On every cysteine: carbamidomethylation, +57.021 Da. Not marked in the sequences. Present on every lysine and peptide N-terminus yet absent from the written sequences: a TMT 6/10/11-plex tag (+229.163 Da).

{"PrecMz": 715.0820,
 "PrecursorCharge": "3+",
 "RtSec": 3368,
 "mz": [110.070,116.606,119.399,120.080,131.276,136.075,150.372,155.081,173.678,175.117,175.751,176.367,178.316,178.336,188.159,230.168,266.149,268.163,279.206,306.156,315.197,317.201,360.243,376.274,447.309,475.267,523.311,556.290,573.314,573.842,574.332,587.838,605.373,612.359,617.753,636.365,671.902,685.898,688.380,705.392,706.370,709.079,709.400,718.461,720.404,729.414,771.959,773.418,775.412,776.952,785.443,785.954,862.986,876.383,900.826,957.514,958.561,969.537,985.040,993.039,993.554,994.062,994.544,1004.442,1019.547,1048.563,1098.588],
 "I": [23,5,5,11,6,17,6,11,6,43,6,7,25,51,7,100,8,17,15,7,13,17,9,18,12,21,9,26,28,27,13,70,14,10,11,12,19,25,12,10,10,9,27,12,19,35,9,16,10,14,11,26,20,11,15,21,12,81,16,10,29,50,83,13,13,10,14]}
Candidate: SASVNKEPVSLPGIMR (confidence 0.99)
Elemental formula: C88[13C]8H165N23[15N]2O27S; Intensity explained: 50%; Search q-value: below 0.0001; From protein: LIM domain only protein 7 (LMO7, Q8WWI1); Observed mass: 2142.224 Da; Stretches of unproven order: A2-S3, P12-G13
Identified fragments: 175.117 -> y1+ +R; 306.156 -> y2+ +M; 573.314 -> y5+ +PGI; 773.418 -> y7+ +SL; 969.537 -> y9+ +PV; 1098.588 -> y10+ +E; 785.443 -> y12++ +NK; 317.201 -> b1+ +S; 475.267 -> b3+ +AS; 574.332 -> b4+ +V; 688.380 -> b5+ +N; 523.311 -> b6++ +K; 587.838 -> b7++ +E; 636.365 -> b8++ +P; 685.898 -> b9++ +V; 729.414 -> b10++ +S; 785.954 -> b11++ +L; 862.986 -> b13++ +PG; 556.290 -> y5-NH3+; 720.404 -> b10-H2O++; 776.952 -> b11-H2O++; 360.243 -> a2+; 709.079 -> parent-H2O+++; 709.400 -> parent-NH3+++; 268.163 -> int LPG; 230.168 -> tag ion

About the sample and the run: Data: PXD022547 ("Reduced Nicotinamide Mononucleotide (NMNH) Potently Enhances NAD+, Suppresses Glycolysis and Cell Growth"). The sample comes from Homo sapiens. Conditions of this sample: material: cultured cells. The protease here was trypsin. For these measurements the instrument was Orbitrap Fusion Lumos and fragmentation was done by HCD.